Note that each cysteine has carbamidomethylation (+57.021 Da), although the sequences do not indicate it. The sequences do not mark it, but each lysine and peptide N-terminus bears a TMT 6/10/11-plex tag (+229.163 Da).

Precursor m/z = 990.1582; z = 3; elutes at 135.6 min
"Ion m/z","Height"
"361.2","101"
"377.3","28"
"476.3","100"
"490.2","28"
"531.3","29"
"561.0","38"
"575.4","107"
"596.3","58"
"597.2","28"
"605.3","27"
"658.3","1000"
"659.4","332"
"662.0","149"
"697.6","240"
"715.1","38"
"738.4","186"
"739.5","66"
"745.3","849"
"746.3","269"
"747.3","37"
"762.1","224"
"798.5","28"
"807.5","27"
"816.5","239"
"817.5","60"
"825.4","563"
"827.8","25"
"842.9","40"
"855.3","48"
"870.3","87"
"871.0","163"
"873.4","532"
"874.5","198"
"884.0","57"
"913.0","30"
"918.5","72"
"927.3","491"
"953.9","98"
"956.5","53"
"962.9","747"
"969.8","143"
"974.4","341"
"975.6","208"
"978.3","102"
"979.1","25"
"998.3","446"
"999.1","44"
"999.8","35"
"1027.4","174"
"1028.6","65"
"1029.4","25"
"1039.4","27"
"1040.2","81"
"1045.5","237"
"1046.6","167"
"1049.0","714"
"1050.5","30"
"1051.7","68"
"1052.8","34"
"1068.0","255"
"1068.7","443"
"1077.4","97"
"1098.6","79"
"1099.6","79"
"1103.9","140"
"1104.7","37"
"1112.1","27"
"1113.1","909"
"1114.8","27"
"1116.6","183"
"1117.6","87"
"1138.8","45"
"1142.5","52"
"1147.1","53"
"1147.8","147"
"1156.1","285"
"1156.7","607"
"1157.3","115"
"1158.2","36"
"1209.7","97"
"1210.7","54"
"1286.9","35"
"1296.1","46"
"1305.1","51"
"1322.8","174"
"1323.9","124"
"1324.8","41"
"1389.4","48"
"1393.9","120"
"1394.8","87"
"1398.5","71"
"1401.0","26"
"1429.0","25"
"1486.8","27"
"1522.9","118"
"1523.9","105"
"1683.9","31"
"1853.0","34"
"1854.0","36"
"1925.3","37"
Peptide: FVVYSPESALAECGLAATGASPAEGER
Certainty: 0.99
Elemental formula: C126[13C]4H203N32[15N]O44S
Error: +1.4 ppm
Matched intensity: 72%
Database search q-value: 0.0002
Protein's organism: Paratrimastix pyriformis
Measured neutral mass: 2967.453 Da
Matched peaks: 658.3: y6 | 745.3: y7 | 962.9: b16^2 | 1049.0: b18^2 | 825.4: b5 | 873.4: y9 | 927.3: b15^2 | 998.3: b17^2 | 974.4: y10 | 659.4: y6 M+1 | 1156.1: b21^2 | 746.3: y7 M+1 | 1068.0: b19-H2O^2 | 697.6: b11^2 | 816.5: y8 | 1045.5: y11 | 762.1: b12^2 | 975.6: y10 M+1 | 874.5: y9 M+1 | 738.4: b4 | 1116.6: y12 | 1027.4: y11-H2O | 1322.8: b10 | 1046.6: y11 M+1 | 662.0: b10^2 | 1323.9: b10 M+1 | 1393.9: b11 | 1522.9: b12 | 575.4: b3 | 1523.9: b12 M+1 | 361.2: y3 | 476.3: b2 | 1209.7: b9 | 1077.4: b19^2 | 870.3: b14^2 | 1117.6: y12 M+1 | 1394.8: b11 M+1 | 1098.6: y12-H2O | 1051.7: b7 | 739.5: b4 M+1 | 817.5: y8 M+1 | 1210.7: b9 M+1 | 956.5: y10-H2O | 1147.1: b21-H2O^2 | 855.3: y9-H2O | 1854.0: b15 M+1 | 1853.0: b15 | 1052.8: b7 M+1 | 490.2: y4 | 798.5: y8-H2O | 377.3: b1 | 807.5: b5-H2O

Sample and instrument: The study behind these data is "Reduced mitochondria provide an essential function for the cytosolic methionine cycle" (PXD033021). The sample was taken from Paratrimastix pyriformis. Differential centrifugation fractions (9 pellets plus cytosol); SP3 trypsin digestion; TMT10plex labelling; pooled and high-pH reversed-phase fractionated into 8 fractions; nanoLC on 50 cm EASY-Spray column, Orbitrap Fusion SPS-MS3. Enzymatic digestion was performed using trypsin. For these measurements the instrument was Orbitrap Fusion and fragmentation was done by CID. Fragment tolerance: 0.5 m/z.